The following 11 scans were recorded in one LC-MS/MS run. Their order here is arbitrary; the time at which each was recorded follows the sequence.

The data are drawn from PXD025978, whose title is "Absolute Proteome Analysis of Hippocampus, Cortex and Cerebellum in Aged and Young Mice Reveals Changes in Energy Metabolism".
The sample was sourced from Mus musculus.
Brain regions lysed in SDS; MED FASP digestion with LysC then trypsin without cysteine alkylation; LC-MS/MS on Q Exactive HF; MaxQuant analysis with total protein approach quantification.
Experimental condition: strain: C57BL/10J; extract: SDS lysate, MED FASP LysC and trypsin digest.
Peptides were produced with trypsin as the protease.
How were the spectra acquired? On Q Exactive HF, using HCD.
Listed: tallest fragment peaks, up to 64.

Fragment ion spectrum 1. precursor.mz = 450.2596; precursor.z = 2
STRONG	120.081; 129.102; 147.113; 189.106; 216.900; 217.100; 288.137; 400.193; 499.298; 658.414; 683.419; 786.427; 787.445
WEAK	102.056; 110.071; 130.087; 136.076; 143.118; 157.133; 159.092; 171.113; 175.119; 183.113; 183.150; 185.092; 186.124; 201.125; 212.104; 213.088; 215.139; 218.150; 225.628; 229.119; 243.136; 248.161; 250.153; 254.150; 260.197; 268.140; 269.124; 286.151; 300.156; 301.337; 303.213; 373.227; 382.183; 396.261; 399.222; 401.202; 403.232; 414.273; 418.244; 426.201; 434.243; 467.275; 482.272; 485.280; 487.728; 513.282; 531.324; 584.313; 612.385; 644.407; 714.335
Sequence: LCAIPNLR
Match probability: 99%
Ion assignments: 175.12 [y1]; 189.11 [a2]; 217.10 [b2]; 250.15 [y4 2+]; 288.14 [b3]; 482.27 [y4-NH3]; 499.30 [y4]; 612.39 [y5]; 683.42 [y6]; 786.43 [y7]
Eluted at 67.7 min

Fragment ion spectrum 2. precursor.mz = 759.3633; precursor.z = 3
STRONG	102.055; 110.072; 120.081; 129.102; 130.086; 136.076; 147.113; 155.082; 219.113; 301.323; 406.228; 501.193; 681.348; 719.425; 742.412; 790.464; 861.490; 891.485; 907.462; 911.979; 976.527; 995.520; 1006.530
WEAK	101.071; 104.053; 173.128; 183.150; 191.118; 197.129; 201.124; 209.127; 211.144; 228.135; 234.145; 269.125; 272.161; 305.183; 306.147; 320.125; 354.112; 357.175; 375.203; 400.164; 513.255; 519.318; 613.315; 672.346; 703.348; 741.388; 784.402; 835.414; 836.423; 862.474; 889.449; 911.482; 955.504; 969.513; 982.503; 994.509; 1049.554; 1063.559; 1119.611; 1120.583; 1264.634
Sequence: FASYCLTEPGSGSDAASLLTSAK
Match probability: 99%
Ion assignments: 102.06 [imm E]; 120.08 [imm F]; 129.10 [y1-H2O]; 130.09 [y1-NH3]; 136.08 [imm Y]; 147.11 [y1]; 155.08 [internal PG]; 191.12 [a2]; 201.12 [y2-NH3]; 219.11 [b2]; 272.16 [internal ASL]; 305.18 [y3]; 306.15 [b3]; 354.11 [internal SYC]; 406.23 [y4]; 501.19 [internal PGSGSD]; 519.32 [y5]; 672.35 [y15-H2O 2+]; 681.35 [y15 2+]; 719.43 [y7]; 790.46 [y8]; 976.53 [y10]; 1063.56 [y11]; 1120.58 [y12]; 1264.63 [y14]
Eluted at 93.9 min

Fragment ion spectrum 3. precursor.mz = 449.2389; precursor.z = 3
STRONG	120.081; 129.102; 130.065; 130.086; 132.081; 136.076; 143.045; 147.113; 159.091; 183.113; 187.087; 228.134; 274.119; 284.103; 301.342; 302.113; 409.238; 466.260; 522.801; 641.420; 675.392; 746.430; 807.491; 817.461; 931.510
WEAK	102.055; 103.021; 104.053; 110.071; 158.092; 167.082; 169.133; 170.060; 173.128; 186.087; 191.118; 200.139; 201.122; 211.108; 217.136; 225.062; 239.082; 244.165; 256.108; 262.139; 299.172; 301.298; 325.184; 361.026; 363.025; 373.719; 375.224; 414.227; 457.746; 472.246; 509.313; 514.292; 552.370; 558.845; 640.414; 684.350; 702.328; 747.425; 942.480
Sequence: DWINAAFRAGPK
Match probability: 99%
Ion assignments: 120.08 [imm F]; 129.10 [y1-H2O]; 130.09 [y1-NH3]; 147.11 [y1]; 158.09 [internal NA-CO]; 159.09 [imm W]; 186.09 [internal NA]; 200.14 [internal IN-CO]; 228.13 [internal IN]; 244.17 [y2]; 274.12 [a2]; 284.10 [b2-H2O]; 299.17 [internal INA]; 302.11 [b2]; 373.72 [y7 2+]; 409.24 [y8 2+]; 457.75 [y9-NH3 2+]; 466.26 [y9 2+]; 514.29 [y10-NH3 2+]; 522.80 [y10 2+]; 675.39 [y6]; 746.43 [y7]; 817.46 [y8]; 931.51 [y9]
Eluted at 73.4 min

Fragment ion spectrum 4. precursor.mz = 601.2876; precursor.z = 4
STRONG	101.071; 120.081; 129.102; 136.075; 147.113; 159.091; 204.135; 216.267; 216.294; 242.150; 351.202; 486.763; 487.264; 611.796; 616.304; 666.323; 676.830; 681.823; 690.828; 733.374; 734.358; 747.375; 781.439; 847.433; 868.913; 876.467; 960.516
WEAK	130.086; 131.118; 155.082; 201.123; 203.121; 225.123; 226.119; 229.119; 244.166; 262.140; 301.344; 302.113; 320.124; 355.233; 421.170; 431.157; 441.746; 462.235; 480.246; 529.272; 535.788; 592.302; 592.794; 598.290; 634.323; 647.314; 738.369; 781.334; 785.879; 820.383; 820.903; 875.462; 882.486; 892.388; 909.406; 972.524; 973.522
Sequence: RDSLGSFSTRDASLQDWEFGK
Match probability: 99%
Ion assignments: 101.07 [imm Q]; 120.08 [imm F]; 129.10 [y1-H2O]; 130.09 [y1-NH3]; 147.11 [y1]; 159.09 [imm W]; 204.14 [y2]; 351.20 [y3]; 431.16 [internal DWE]; 462.24 [y4-H2O]; 480.25 [y4]; 529.27 [b5]; 598.29 [b6-H2O]; 611.80 [b11 2+]; 616.30 [b6]; 647.31 [b12 2+]; 666.32 [y5]; 681.82 [b13-H2O 2+]; 690.83 [b13 2+]; 738.37 [b14-H2O 2+]; 747.38 [b14 2+]; 820.38 [y14 2+]; 868.91 [b16 2+]; 892.39 [y7-NH3]; 909.41 [y7]
Eluted at 78.3 min

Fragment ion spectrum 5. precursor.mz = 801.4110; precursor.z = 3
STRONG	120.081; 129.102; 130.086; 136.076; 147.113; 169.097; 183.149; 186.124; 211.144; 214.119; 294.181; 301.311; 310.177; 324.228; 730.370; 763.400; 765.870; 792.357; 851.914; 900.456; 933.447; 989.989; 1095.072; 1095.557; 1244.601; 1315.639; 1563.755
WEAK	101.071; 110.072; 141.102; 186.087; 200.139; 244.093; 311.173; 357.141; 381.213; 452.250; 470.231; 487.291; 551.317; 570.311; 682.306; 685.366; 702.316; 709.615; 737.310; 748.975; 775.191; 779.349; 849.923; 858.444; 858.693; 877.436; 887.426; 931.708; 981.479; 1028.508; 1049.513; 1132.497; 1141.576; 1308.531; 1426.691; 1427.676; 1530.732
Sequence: NVPILYTASQACLQHPDVAAYK
Match probability: 99%
Ion assignments: 101.07 [imm Q]; 110.07 [imm H]; 129.10 [y1-H2O]; 130.09 [y1-NH3]; 136.08 [imm Y]; 147.11 [y1]; 183.15 [internal PI-CO]; 186.12 [a2]; 211.14 [internal PI]; 214.12 [b2]; 310.18 [y2]; 311.17 [b3]; 324.23 [internal PIL]; 381.21 [y3]; 452.25 [y4]; 487.29 [internal PILY]; 551.32 [y5]; 730.37 [y20 3+]; 763.40 [y7]; 765.87 [y14 2+]; 851.91 [y16 2+]; 900.46 [y8]; 933.45 [y17 2+]; 981.48 [y18-NH3 2+]; 989.99 [y18 2+]; 1028.51 [y9]; 1141.58 [b11-NH3]; 1244.60 [y11]; 1315.64 [y12]; 1426.69 [y13-NH3]; 1530.73 [y14]
Eluted at 90.8 min

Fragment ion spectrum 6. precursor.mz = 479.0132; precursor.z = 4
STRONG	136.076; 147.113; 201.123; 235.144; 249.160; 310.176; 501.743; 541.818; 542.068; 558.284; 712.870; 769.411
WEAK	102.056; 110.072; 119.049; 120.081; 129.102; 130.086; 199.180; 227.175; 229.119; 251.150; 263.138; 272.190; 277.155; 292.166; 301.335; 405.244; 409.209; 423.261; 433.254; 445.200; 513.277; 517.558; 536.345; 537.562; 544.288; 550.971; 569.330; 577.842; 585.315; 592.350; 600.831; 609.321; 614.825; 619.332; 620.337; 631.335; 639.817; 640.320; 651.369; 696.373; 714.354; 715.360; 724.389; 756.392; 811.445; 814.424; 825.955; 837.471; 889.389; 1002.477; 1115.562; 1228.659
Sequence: VYLLYRPGHYDILYK
Match probability: 99%
Ion assignments: 110.07 [imm H]; 129.10 [y1-H2O]; 130.09 [y1-NH3]; 136.08 [imm Y]; 147.11 [y1]; 199.18 [internal LL-CO]; 201.12 [internal DI-CO]; 227.18 [internal LL]; 229.12 [internal DI]; 235.14 [a2]; 249.16 [internal YL-CO]; 263.14 [b2]; 277.16 [internal YL]; 292.17 [y2-H2O]; 310.18 [y2]; 423.26 [y3]; 433.25 [internal LYR]; 513.28 [y12 3+]; 536.35 [y4]; 544.29 [y9-H2O 2+]; 550.97 [y13 3+]; 631.34 [y10 2+]; 651.37 [y5]; 712.87 [y11 2+]; 769.41 [y12 2+]; 814.42 [y6]; 825.96 [y13 2+]
Eluted at 77.4 min

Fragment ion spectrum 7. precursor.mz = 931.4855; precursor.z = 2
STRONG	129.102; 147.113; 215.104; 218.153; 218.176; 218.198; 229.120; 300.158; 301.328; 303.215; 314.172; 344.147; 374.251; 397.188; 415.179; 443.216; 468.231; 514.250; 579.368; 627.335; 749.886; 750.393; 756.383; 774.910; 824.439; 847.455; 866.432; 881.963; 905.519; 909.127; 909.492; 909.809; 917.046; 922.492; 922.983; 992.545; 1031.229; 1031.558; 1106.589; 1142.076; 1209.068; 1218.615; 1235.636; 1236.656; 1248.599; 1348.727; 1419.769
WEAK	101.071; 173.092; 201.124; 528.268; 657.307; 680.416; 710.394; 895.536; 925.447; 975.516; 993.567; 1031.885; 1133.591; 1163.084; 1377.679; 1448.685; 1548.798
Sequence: VDVEALENSPGATYIRK
Match probability: 99%
Ion assignments: 129.10 [y1-H2O]; 147.11 [y1]; 173.09 [internal AT]; 201.12 [internal VE-CO]; 215.10 [b2]; 229.12 [internal VE]; 300.16 [internal VEA]; 303.22 [y2]; 314.17 [b3]; 344.15 [internal DVE]; 443.22 [b4]; 514.25 [b5]; 579.37 [y4]; 627.34 [b6]; 680.42 [y5]; 710.39 [y13 2+]; 756.38 [b7]; 774.91 [y14 2+]; 824.44 [y15 2+]; 881.96 [y16 2+]; 905.52 [y8]; 922.49 [parent-H2O 2+]; 922.98 [parent-NH3 2+]; 975.52 [y9-NH3]; 992.55 [y9]; 1106.59 [y10]; 1218.62 [y11-NH3]; 1235.64 [y11]; 1348.73 [y12]; 1419.77 [y13]; 1548.80 [y14]
Eluted at 67.0 min

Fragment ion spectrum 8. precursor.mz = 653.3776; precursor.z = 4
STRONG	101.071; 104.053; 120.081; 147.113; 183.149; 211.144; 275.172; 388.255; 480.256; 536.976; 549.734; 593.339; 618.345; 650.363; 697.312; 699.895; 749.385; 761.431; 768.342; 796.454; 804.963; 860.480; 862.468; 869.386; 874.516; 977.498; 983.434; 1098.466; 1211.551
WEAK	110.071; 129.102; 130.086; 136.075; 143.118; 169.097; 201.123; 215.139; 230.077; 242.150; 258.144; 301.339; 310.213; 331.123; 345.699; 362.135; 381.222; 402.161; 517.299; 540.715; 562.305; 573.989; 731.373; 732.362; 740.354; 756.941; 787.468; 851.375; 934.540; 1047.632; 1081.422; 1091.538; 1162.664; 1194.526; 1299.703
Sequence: AVTHAIPALQPIVHDLFVLRGTNK
Match probability: 99%
Ion assignments: 101.07 [imm Q]; 110.07 [imm H]; 120.08 [imm F]; 129.10 [y1-H2O]; 130.09 [y1-NH3]; 143.12 [a2]; 147.11 [y1]; 310.21 [internal PIV]; 345.70 [b7 2+]; 381.22 [b8 2+]; 480.26 [b5]; 536.98 [y14 3+]; 593.34 [b6]; 650.36 [y11 2+]; 699.90 [y12 2+]; 761.43 [b8]; 787.47 [y7]; 796.45 [y14-NH3 2+]; 804.96 [y14 2+]; 860.48 [y15-NH3 2+]; 874.52 [b9]; 934.54 [y8]; 1047.63 [y9]; 1162.66 [y10]; 1299.70 [y11]
Probably mixed in: DFRFMATNDLMTELQK, 3+, precursor 653.98. Ions: 275.17 [y2]; 388.26 [y3]; 517.30 [y4]; 618.35 [y5]; 697.31 [b5]; 749.39 [y6]; 862.47 [y7]; 977.50 [y8]; 983.43 [b8]; 1091.54 [y9]; 1098.47 [b9]; 1211.55 [b10]
Eluted at 101.5 min

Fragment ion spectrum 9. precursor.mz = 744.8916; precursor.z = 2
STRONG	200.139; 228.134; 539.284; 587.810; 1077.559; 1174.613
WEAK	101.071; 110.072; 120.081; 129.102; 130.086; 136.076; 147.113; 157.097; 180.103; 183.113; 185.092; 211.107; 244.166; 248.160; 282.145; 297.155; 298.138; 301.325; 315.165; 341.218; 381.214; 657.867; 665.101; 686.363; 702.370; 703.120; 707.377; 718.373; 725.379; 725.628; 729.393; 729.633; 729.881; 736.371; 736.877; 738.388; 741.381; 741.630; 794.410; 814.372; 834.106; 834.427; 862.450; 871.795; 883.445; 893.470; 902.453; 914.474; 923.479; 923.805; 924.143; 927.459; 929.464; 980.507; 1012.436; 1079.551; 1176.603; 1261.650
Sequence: NLSPPSVSSQMITK
Match probability: 99%
Ion assignments: 101.07 [imm Q]; 129.10 [y1-H2O]; 130.09 [y1-NH3]; 147.11 [y1]; 157.10 [internal SP-CO]; 185.09 [internal SP]; 200.14 [a2]; 211.11 [b2-NH3]; 228.13 [b2]; 248.16 [y2]; 282.15 [internal SPP]; 297.16 [b3-H2O]; 298.14 [b3-NH3]; 315.17 [b3]; 381.21 [internal PPSV]; 539.28 [y10 2+]; 587.81 [y11 2+]; 707.38 [y6]; 736.37 [parent-NH3 2+]; 736.88 [parent-NH3 2+ M+1]; 794.41 [y7]; 893.47 [y8]; 980.51 [y9]; 1077.56 [y10]; 1174.61 [y11]; 1261.65 [y12]
Eluted at 65.9 min

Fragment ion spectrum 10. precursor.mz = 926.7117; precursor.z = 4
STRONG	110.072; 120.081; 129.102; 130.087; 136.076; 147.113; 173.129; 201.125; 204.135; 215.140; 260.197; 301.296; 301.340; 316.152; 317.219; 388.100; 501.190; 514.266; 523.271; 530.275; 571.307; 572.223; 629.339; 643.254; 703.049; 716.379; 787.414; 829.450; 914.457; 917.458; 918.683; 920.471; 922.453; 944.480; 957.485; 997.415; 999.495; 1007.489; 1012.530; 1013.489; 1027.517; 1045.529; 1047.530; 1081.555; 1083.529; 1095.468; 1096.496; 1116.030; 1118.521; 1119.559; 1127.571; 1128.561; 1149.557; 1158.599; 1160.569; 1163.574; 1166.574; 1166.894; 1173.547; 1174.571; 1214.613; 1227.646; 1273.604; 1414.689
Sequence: RSASQVSLDTLSLDSMVLEEQAESDGSDSHVLLGK
Match probability: 90%
Ion assignments: 110.07 [imm H]; 129.10 [y1-H2O]; 130.09 [y1-NH3]; 147.11 [y1]; 173.13 [internal SL-CO]; 201.13 [internal SL]; 204.14 [y2]; 215.14 [internal TL]; 316.15 [internal SLD]; 317.22 [y3]; 514.27 [b10-H2O 2+]; 523.27 [b10 2+]; 530.28 [b5]; 571.31 [b11-NH3 2+]; 629.34 [b6]; 716.38 [b7]; 829.45 [b8]; 922.45 [parent-NH3 4+]; 944.48 [b9]; 1012.53 [y10]; 1027.52 [b10-H2O]; 1045.53 [b10]; 1081.56 [b20 2+]; 1116.03 [y21 2+]; 1127.57 [y11]; 1158.60 [b11]; 1173.55 [y22 2+]; 1214.61 [y12]; 1227.65 [b12-H2O]; 1273.60 [y24 2+]; 1414.69 [y14]
Eluted at 103.7 min

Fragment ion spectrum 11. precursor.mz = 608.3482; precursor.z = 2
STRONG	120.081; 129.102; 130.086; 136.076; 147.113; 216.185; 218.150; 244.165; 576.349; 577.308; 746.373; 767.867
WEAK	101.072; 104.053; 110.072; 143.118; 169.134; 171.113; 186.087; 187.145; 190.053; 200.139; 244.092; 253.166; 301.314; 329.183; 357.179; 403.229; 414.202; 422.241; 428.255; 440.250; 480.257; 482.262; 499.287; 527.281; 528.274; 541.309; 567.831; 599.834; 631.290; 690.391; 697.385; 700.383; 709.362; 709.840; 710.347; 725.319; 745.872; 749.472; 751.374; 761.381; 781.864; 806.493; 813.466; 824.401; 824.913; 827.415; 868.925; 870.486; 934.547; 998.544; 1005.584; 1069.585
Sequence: [Acetyl]-M[Oxidation]LRQILGQAK
Match probability: 99%
Ion assignments: 101.07 [imm Q]; 104.05 [imm M]; 129.10 [y1-H2O]; 130.09 [y1-NH3]; 147.11 [y1]; 190.05 [b1]; 200.14 [y2-H2O]; 218.15 [y2]; 329.18 [y3-NH3]; 403.23 [y4]; 499.29 [y5-NH3]; 576.35 [parent-CH4SO 2+]; 599.83 [parent-NH3 2+]; 700.38 [b5]; 749.47 [b6-CH4SO]; 806.49 [b7-CH4SO]; 813.47 [b6]; 870.49 [b7]; 934.55 [b8-CH4SO]; 998.54 [b8]; 1005.58 [b9-CH4SO]; 1069.59 [b9]
Eluted at 70.9 min